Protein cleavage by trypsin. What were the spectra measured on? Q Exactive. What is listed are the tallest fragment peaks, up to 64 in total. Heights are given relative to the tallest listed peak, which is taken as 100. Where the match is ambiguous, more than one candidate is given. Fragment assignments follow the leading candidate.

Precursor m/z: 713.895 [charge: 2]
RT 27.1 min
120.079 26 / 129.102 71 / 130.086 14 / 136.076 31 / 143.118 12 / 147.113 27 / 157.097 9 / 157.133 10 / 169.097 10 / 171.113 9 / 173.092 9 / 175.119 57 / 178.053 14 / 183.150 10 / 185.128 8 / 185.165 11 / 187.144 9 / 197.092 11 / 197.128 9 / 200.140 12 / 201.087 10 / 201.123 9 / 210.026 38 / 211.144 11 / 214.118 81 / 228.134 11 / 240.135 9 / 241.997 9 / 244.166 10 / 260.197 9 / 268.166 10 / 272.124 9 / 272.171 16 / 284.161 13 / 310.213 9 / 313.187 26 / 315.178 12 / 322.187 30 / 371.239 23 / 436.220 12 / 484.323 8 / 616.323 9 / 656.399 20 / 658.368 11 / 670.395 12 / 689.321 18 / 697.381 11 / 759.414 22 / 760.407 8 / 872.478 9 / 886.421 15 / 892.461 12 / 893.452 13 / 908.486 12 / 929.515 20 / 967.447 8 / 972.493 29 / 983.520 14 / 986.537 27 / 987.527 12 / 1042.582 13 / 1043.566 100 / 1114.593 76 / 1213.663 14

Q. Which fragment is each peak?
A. 175.119 -> y1; 197.092 -> b2-NH3; 214.118 -> b2; 228.134 -> internal VAG; 313.187 -> b3; 658.368 -> y7; 759.414 -> y8; 929.515 -> y10; 986.537 -> y11; 1043.566 -> y12; 1114.593 -> y13; 1213.663 -> y14

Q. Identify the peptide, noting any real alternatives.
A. VNVAGGGLTGQAGAVR
Certainty: high, 99%

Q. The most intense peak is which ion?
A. The peak at m/z 1043.566 is assigned to y12, which represents the last 12 residues (GGGLTGQAGAVR), charge 1+.

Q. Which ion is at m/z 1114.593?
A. m/z: 1114.593 | Ion: y13 | Description: the last 13 residues (AGGGLTGQAGAVR), charge 1+

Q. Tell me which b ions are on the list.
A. b2 and b3.

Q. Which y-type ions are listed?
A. y1, y7, y8, y10, y11, y12, y13 and y14.